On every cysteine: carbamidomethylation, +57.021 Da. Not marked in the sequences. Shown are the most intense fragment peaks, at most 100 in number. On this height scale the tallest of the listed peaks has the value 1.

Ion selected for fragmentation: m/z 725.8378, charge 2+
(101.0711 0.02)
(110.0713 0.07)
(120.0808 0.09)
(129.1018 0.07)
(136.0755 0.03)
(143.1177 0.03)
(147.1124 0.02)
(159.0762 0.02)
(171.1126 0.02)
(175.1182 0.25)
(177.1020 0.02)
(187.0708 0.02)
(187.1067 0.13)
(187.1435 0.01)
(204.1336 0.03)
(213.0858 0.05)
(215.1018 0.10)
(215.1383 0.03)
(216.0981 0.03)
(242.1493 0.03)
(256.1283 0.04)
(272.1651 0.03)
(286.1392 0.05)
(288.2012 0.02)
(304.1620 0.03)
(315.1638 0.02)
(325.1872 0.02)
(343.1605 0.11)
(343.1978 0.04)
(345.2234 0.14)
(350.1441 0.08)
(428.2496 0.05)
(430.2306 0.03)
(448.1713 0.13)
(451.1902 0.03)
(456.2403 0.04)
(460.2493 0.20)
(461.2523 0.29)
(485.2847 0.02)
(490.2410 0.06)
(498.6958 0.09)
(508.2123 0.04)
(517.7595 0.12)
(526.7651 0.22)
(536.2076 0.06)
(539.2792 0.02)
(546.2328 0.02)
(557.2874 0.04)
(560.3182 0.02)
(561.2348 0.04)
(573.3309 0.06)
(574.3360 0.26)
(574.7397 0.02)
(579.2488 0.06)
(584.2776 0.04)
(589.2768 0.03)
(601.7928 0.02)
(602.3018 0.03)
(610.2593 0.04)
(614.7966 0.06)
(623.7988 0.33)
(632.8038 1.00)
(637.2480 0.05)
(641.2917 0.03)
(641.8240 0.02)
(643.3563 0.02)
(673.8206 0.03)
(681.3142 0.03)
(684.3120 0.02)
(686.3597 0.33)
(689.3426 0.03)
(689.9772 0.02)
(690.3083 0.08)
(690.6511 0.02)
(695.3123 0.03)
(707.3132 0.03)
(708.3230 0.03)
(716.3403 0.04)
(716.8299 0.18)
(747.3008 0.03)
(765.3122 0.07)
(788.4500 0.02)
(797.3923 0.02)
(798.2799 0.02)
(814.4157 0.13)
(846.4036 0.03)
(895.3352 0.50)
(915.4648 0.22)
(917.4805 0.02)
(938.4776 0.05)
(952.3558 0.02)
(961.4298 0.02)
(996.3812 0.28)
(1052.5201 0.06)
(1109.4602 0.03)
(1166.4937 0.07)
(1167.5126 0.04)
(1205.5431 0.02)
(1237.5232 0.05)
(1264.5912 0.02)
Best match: ADPDHTQPVWER, probability 0.99
Formula: C63H91N19O21
Theoretical neutral mass: 1449.6637 Da
Error: -1.8 ppm
Neutral mass: 1449.661 Da
What each peak is: 101.0711 immonium Q, 110.0713 immonium H, 159.0762 a2, 175.1182 y1, 187.0708 b2, 213.0858 int(DP), 256.1283 a3, 304.1620 y2, 325.1872 int(QPV), 350.1441 int(PDH), 451.1902 int(PDHT), 490.2410 y3, 508.2123 a5, 517.7595 y8-H2O 2+, 526.7651 y8 2+, 536.2076 b5, 579.2488 int(PDHTQ), 584.2776 y9 2+, 623.7988 y10-H2O 2+, 632.8038 y10 2+, 637.2480 b6, 681.3142 y11-H2O 2+, 686.3597 y5, 716.8299 prec-H2O 2+, 747.3008 b7-H2O, 765.3122 b7, 797.3923 y6-NH3, 814.4157 y6, 915.4648 y7, 961.4298 b9, 1052.5201 y8, 1264.5912 y10

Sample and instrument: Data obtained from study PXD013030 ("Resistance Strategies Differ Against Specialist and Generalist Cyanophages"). Protein cleavage by trypsin. Mass spectrometer Q Exactive, fragmentation HCD.